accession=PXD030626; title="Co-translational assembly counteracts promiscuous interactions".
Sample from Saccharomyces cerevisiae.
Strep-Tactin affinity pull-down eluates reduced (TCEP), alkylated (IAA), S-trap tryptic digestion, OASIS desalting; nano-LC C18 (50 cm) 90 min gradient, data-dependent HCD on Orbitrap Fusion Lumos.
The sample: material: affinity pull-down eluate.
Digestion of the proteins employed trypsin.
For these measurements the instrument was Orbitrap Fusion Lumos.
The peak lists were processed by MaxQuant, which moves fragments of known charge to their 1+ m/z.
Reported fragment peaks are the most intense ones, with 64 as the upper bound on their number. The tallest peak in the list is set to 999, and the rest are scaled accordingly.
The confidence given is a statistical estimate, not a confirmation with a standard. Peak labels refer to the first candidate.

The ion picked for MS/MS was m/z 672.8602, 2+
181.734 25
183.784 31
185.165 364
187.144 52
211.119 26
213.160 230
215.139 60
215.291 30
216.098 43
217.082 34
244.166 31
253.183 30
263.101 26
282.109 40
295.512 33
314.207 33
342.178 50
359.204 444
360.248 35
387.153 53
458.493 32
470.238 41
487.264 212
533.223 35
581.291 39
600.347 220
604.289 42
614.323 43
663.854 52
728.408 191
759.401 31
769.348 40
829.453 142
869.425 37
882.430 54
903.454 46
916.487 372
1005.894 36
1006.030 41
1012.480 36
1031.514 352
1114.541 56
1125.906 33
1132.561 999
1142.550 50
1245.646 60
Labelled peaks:
y10: 1132.561
y3: 359.204
y8: 916.487
a2: 185.165
y9: 1031.514
b2: 213.160
y5: 600.347
y4: 487.264
y6: 728.408
y7: 829.453
int. LT: 215.139
y11: 1245.646
y10-H2O: 1114.541
precursor-H2O²⁺: 663.854
int. LT-CO: 187.144
y3-NH3: 342.178
y11-H2O²⁺: 614.323
y4-NH3: 470.238
int. TD: 217.082
b3: 314.207
Candidate: VLTDSTQIQPSR
Certainty: almost certain, 99%
Calculated mass: 1343.7045 Da | Intensity explained: 81% | Cleavages seen: 9 of 11 | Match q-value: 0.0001